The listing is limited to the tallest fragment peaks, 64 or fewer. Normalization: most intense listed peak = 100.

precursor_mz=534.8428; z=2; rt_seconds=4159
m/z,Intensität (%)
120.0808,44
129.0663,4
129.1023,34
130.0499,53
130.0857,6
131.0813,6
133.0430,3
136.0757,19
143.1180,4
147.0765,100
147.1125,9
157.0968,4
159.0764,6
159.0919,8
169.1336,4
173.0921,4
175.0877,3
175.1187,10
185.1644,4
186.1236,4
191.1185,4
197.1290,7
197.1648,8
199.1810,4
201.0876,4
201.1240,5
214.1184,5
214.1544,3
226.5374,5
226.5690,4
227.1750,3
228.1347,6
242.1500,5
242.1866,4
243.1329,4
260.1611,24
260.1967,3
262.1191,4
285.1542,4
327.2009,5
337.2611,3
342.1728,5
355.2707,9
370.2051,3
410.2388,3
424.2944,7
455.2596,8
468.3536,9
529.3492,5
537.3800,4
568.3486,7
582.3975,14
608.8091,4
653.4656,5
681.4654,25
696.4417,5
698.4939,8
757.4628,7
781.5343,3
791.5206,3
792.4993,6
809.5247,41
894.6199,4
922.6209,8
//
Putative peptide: KLILGGVQIQ [99%]
Calculated mass: 1067.6703 Da | Precursor error: +0.7 ppm | Intensity explained: 59% | Cleavages seen: 7 of 9 | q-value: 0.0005 | Protein match: 2-C-methyl-D-erythritol 2,4-cyclodiphosphate synthase (ispF, H9U9N6) | Protein's organism: Fervidobacterium pennivorans | Residues the ladder does not order: K1-L2
Annotation: [(147.0765, "y1"), (130.0499, "y1-NH3"), (809.5247, "b8"), (129.1023, "GV-CO internal"), (681.4654, "b7"), (260.1611, "y2"), (582.3975, "b6"), (468.3536, "b4"), (355.2707, "b3"), (228.1347, "VQ internal"), (792.4993, "b8-NH3"), (242.1500, "y2-H2O"), (327.2009, "LGGV internal"), (214.1184, "GGV internal"), (243.1329, "y2-NH3"), (199.1810, "LI-CO internal"), (129.0663, "y1-H2O"), (157.0968, "GV internal"), (285.1542, "GVQ internal"), (242.1866, "b2"), (227.1750, "LI internal"), (791.5206, "b8-H2O"), (781.5343, "a8"), (337.2611, "b3-H2O")]

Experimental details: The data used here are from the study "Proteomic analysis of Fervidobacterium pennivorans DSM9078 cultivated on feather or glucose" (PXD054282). Species sampled: Fervidobacterium pennivorans DSM 9078. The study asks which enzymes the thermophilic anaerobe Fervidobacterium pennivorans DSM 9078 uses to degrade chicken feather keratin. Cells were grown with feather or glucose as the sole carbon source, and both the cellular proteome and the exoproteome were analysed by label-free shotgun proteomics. Conditions of this sample: strain: DSM 9078; genome: CP003260. Protease for the digest: trypsin. Instrument used: Orbitrap Exploris 480.